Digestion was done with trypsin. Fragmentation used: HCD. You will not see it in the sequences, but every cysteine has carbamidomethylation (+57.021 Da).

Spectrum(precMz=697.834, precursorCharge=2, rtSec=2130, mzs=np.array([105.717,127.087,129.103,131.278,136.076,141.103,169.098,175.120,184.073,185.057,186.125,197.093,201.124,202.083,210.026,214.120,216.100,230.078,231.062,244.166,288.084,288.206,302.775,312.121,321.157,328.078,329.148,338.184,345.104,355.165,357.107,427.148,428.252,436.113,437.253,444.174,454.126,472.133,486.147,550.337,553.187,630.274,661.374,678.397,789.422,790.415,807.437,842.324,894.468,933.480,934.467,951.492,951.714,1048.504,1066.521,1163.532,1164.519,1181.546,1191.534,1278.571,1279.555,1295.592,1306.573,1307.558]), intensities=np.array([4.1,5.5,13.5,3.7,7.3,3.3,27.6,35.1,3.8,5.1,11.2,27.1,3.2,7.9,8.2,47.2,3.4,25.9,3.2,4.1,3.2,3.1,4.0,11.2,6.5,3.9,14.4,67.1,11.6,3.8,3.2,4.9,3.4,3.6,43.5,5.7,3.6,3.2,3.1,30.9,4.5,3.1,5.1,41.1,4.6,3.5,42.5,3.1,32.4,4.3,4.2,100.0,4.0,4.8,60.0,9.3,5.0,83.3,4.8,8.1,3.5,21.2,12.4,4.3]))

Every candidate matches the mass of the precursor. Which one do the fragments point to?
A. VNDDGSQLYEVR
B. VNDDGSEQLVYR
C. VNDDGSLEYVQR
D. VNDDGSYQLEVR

Candidate B: VNDDGSEQLVYR. A count of matched b and y ions gives 10 for A, 14 for B, 10 for C and 10 for D.

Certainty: firm, 99%
Fragment matches: imm Y 136.076 | y1 175.120 | a2 186.125 | b2-NH3 197.093 | int(ND-CO) 202.083 | b2 214.120 | int(ND) 230.078 | int(DD) 231.062 | int(DDG) 288.084 | b3-NH3 312.121 | y2-NH3 321.157 | b3 329.148 | y2 338.184 | int(NDD) 345.104 | b4-NH3 427.148 | y3 437.253 | b4 444.174 | y4 550.337 | y5-NH3 661.374 | y5 678.397 | y6-H2O 789.422 | y6-NH3 790.415 | y6 807.437 | y7 894.468 | y8-H2O 933.480 | y8-NH3 934.467 | y8 951.492 | y9-H2O 1048.504 | y9 1066.521 | y10-H2O 1163.532 | y10-NH3 1164.519 | y10 1181.546 | y11-NH3 1278.571 | y11 1295.592